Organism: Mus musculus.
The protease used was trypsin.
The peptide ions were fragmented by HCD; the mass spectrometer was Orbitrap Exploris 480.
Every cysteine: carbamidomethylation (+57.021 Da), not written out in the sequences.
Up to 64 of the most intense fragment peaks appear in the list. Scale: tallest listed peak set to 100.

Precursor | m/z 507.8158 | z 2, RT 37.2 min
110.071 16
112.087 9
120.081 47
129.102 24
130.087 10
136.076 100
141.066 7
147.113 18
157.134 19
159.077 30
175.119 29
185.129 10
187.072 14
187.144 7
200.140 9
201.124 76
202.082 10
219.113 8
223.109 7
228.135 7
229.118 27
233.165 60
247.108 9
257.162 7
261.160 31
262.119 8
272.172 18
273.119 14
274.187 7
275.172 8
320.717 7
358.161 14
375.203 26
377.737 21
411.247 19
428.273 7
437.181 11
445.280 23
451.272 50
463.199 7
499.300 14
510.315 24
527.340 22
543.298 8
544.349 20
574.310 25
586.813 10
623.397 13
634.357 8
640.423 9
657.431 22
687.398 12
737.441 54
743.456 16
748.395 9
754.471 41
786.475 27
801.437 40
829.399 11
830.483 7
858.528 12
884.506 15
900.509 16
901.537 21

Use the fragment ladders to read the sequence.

The 2+ precursor ion, m/z 507.8158, has neutral mass 1013.617 Da.

Take water plus a proton (19.018) as the start and read the y series from the C-terminus:
y1 175.119: +156.101 = R
y2 272.172: +97.053 = P
y3 428.273: +156.101 = R
y4 527.340: +99.067 = V
y5 640.423: +113.083 = L/I
y6 754.471: +114.048 = N
y7 901.537: +147.066 = F
Intact peptide (MH+) less the final y ion: 113.09 = L/I

Reading from the N-terminal end, the b series starts at a proton (1.007):
b2 261.160: +260.153 = a gap that may be F + L/I (this step gives no order)
b3 375.203: +114.043 = N
b? 743.456: +368.253 = unidentified residues
Mass difference, last b ion to MH+ minus H2O: 253.16 = a gap that may be P + R (this step gives no order)

The peptide matched here is LFNIVRPR; its mass is calculated as 1013.613 Da. Telling L from I takes more than these masses.

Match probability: 99%
Peak labels:
m/z 175.119: y(1)
m/z 272.172: y(2)
m/z 428.273: y(3)
m/z 527.340: y(4)
m/z 640.423: y(5)
m/z 320.717: y(5) 2+
m/z 754.471: y(6)
m/z 377.737: y(6) 2+
m/z 901.537: y(7)
m/z 451.272: y(7) 2+
m/z 261.160: b(2)
m/z 375.203: b(3)
m/z 743.456: b(6)
m/z 411.247: y(3)-NH3
m/z 510.315: y(4)-NH3
m/z 623.397: y(5)-NH3
m/z 737.441: y(6)-NH3
m/z 884.506: y(7)-NH3
m/z 233.165: a(2)
m/z 499.300: parent-NH3 2+
m/z 200.140: int NI-CO
m/z 228.135: int NI
m/z 262.119: int FN
m/z 112.087: imm(R-NH3)
m/z 120.081: imm(F)
Further peaks fit a co-eluting peptide: DAYSGGAVNLYHVR/3 at m/z 507.92, with b(2) 187.072, y(2) 274.187, y(4) 574.310, y(5) 687.398, y(6) 801.437, y(7) 900.509